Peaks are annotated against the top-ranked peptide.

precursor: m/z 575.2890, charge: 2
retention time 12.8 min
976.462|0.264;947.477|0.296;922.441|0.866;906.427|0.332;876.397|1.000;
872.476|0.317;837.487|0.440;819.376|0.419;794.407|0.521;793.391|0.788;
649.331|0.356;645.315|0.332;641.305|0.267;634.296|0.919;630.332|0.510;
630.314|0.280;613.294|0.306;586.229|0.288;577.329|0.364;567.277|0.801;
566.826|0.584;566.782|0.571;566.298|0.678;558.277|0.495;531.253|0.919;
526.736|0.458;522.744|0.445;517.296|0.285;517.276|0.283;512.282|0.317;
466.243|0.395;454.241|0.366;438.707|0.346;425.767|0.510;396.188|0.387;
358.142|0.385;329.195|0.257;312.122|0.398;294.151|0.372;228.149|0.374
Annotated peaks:
| m/z | ion |
|---|---|
| 630.332 | y6 |
| 793.391 | y7 |
| 922.441 | y8 |
| 228.149 | b2 |
| 634.296 | b5 |
| 819.376 | b7 |
| 876.397 | b8 |
| 438.707 | b8++ |
| 329.195 | a3 |
| 566.782 | prec-NH3++ |
Plausible peptides:
  AREYNGQGVR: 99%
Calculated monoisotopic mass: 1148.5687 Da
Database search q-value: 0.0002
From protein: Pyruvate synthase subunit PorB (NEF87_002288, A0ABY6HR71)
Protein positions: 195-204
Observed mass: 1148.563 Da
Stretches of unproven order: A1-R2, G6-Q7, V9-R10

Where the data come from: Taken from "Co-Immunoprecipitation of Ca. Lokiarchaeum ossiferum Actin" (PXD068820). Taxonomy: Candidatus Lokiarchaeum ossiferum. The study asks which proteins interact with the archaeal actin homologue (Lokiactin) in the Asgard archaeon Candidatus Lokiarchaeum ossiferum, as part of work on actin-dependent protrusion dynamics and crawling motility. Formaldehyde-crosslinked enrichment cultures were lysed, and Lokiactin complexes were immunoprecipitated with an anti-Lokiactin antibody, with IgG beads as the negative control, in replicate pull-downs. Enzymatic digestion was performed using trypsin. Data were collected on timsTOF HT.